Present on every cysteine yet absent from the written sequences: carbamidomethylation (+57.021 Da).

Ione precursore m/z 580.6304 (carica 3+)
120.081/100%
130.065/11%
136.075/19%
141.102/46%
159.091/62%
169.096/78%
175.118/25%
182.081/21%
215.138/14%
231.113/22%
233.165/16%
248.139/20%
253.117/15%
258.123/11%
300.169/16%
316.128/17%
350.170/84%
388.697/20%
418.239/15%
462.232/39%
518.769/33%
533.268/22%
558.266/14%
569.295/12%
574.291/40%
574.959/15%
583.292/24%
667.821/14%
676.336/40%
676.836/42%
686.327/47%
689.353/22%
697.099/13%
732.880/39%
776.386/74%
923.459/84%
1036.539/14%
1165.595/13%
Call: QFLWEIFSGVDKDR - almost certain
Share of listed intensity explained: 71% | Bond coverage: 10 of 13 | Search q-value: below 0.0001 | Residues whose order the peaks leave open: Q1-F2, G9-V10, K12-D13
Peak labels:
| m/z | ion |
|---|---|
| 120.081 | imm(F) |
| 159.091 | imm(W) |
| 175.118 | y1 |
| 248.139 | a2 |
| 258.123 | b2-H2O |
| 300.169 | internal LW |
| 316.128 | internal WE |
| 388.697 | y7++ |
| 418.239 | y3 |
| 462.232 | y8++ |
| 518.769 | y9++ |
| 533.268 | y4 |
| 558.266 | b4-NH3 |
| 574.291 | y10-H2O++ |
| 574.959 | precursor-NH3+++ |
| 583.292 | y10++ |
| 667.821 | y11-NH3++ |
| 676.336 | y11++ |
| 676.836 | y11++ 13C |
| 686.327 | b5-H2O |
| 689.353 | y6 |
| 732.880 | y12++ |
| 776.386 | y7 |
| 923.459 | y8 |
| 1036.539 | y9 |
| 1165.595 | y10 |

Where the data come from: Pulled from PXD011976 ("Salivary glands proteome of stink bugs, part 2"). Source species: Nezara viridula. The protease used was trypsin. Instrument used: Q Exactive Plus.